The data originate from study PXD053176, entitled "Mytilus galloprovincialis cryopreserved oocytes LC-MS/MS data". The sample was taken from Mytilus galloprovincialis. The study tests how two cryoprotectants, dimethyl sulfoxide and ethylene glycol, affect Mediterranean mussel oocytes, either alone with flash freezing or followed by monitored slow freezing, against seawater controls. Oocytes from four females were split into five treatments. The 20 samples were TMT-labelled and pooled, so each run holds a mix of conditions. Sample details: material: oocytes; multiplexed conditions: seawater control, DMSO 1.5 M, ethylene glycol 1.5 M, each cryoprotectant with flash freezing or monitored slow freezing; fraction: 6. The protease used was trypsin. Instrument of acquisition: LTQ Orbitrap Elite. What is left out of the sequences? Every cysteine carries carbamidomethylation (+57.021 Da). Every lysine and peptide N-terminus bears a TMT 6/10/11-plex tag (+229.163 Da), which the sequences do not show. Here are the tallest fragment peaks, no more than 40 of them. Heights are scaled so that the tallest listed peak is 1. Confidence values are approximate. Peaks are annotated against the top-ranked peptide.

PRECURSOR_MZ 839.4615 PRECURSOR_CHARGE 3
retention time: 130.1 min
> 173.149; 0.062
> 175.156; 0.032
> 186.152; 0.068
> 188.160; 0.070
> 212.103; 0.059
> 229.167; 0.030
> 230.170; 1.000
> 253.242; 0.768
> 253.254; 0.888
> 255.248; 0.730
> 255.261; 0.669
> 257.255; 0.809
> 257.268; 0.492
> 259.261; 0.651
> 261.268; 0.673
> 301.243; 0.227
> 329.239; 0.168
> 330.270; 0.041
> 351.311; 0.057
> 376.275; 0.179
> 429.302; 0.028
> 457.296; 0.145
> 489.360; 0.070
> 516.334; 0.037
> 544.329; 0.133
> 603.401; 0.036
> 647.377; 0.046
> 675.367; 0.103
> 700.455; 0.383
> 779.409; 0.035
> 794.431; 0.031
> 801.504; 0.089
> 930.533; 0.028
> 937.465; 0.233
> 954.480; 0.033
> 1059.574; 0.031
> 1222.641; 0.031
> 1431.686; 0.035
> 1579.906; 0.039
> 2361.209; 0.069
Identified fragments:
  230.170 intact tag
  301.243 a(1)
  329.239 b(1)
  376.275 y(1)
  429.302 a(2)
  457.296 b(2)
  489.360 y(2)
  516.334 a(3)
  544.329 b(3)
  603.401 y(3)
  647.377 a(4)
  675.367 b(4)
  700.455 y(4)
  779.409 internal KYEE
  801.504 y(5)
  937.465 b(6)
  1222.641 y(8)
  1579.906 y(9)
ID: VQSMFDKYEETPNLK, confident
Modifications: only the fixed ones | Molecular formula: C105[13C]12H185N22[15N]3O33S | Theoretical neutral mass: 2515.3601 Da | Share of listed intensity explained: 32% | Backbone bonds with an ion: 11 of 14 | From protein: Long-chain-fatty-acid--CoA ligase (MGAL_10B018154, A0A8B6BMF4) | Residues: 191-205 | Measured neutral mass: 2515.363 Da